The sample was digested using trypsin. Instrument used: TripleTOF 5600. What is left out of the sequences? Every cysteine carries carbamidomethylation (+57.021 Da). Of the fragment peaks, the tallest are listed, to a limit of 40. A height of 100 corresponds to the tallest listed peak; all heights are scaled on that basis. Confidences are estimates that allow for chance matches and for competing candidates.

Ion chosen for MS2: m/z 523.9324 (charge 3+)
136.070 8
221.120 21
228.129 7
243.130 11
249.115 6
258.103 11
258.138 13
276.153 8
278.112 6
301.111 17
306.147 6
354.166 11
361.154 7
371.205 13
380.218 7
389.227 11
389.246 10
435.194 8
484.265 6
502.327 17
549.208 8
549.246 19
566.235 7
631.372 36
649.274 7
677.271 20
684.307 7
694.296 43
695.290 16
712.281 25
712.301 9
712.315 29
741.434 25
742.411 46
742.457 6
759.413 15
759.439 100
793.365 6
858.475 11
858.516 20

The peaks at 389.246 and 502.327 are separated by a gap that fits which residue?
Taking the difference yields 113.081, in agreement with leucine or isoleucine (L/I), residue mass 113.084.

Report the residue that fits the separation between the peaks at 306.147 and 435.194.
Between the peaks lies a gap of 129.047, matching glutamate (E), for which the residue mass is 129.043.

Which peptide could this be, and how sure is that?
TFGENYVQELLEK [near certain, 99%]

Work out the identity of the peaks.
mz,ion
276.153,y2
306.147,b3
380.218,y6++
389.246,y3
435.194,b4
502.327,y4
631.372,y5
684.307,a6
694.296,b6-H2O
712.301,b6
741.434,y6-H2O
742.411,y6-NH3
759.439,y6
793.365,b7-H2O
858.516,y7